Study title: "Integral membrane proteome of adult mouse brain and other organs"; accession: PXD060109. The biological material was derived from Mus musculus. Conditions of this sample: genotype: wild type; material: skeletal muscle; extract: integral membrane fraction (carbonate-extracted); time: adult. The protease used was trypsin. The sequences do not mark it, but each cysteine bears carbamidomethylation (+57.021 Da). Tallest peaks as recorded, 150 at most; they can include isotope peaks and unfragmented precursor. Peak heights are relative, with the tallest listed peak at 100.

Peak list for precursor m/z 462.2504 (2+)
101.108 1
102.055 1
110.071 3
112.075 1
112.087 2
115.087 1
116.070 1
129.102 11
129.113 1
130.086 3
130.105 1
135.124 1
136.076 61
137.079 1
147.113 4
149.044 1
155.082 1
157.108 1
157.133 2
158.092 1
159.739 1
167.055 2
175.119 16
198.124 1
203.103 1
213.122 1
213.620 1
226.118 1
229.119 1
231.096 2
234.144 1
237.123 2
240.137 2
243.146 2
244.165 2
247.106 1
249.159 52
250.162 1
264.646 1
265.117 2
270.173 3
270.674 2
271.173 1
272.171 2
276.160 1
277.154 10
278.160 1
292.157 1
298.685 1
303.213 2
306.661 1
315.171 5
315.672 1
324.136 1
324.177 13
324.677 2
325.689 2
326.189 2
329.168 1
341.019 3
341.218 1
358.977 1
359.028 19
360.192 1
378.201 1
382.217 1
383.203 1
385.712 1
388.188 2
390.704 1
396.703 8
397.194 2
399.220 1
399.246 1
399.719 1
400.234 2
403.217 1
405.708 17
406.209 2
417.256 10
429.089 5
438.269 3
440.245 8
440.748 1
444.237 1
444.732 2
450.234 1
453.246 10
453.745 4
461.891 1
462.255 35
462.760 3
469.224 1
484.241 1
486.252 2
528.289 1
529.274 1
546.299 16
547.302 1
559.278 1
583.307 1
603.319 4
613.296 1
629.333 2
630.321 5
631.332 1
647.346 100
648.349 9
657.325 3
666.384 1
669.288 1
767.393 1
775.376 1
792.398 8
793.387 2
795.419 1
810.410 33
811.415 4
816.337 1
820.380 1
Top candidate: LYTENKR
Confidence in the match: near certain
Modified residues: none | Mass error: -1.1 ppm | Matched intensity: 71% | Source protein: Synaptophysin-like protein 2 (Sypl2, O89104) | Residues: 142-148 | Taxon: Mus musculus | Precursor neutral mass: 922.486 Da
Annotated peaks: y5 647.346, imm. Y 136.076, a2 249.159, y6 810.410, y6++ 405.708, y1 175.119, y4 546.299, y5++ 324.177, y3 417.256, b2 277.154, precursor-H2O++ 453.246, y5 iso1 648.349, y6-H2O 792.398, y6-H2O++ 396.703, y5-H2O++ 315.171, y5-NH3 630.321, y6 iso1 811.415, precursor-H2O++ iso1 453.745, y6-NH3 793.387, y5-H2O 629.333, y6++ iso1 406.209, y2 303.213, YT-CO internal 237.123, YT internal 265.117, TE internal 231.096, imm. R-NH3 112.087, NK internal 243.146, y5++ iso1 324.677, y6-NH3++ 397.194, a2 iso1 250.162, imm. Y iso1 137.079, y1-NH3 158.092, TE-CO internal 203.103, b3 378.201, imm. R 129.113, y1-H2O 157.108, y4-NH3 529.274, y5-H2O++ iso1 315.672, y4-H2O++ 264.646, b3-H2O 360.192, y4-H2O 528.289, YT-H2O internal 247.106, b2 iso1 278.160, imm. E 102.055, imm. K 101.108, y4 iso1 547.302, y3-H2O 399.246